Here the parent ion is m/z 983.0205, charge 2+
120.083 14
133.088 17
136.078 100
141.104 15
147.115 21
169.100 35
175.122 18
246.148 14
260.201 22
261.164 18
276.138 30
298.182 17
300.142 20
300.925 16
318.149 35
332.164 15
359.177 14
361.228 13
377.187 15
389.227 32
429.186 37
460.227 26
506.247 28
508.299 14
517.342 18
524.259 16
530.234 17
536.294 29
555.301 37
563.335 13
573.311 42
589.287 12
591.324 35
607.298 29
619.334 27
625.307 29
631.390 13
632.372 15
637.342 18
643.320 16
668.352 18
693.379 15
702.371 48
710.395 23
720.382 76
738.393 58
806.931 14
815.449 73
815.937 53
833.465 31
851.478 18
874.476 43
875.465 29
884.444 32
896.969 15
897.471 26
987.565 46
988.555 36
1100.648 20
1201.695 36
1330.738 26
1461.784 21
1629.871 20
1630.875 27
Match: ATYPAMETLLNENGSILK
Confidence: 99%
Chemical formula: C86H141N21O29S; Precursor error: +17.3 ppm; Bonds covered: 12 of 17; From protein: Coproporphyrinogen III oxidase (hemG, A0A1D2L3L6); Measured neutral mass: 1964.026 Da
Fragment assignments:
136.078  immonium Y
147.115  y1
260.201  y2
300.142  int(PAM)
318.149  b3-H2O
332.164  int(YPA)
429.186  int(PAME)
517.342  y5
530.234  int(PAMET)
631.390  y6
643.320  int(PAMETL)
806.931  y15-NH3²⁺
815.449  y15²⁺
874.476  y8
896.969  y16²⁺
897.471  y16²⁺ 13C
987.565  y9
1100.648  y10
1201.695  y11
1330.738  y12
1461.784  y13
1629.871  y15
1630.875  y15 13C

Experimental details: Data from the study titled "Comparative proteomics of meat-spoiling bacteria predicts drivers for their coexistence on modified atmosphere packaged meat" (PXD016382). Recorded for this sample: material: bacterial cells; medium: meat simulation medium; time: exponential growth phase. The peptides result from digestion with trypsin. Acquired on Q Exactive HF-X with HCD.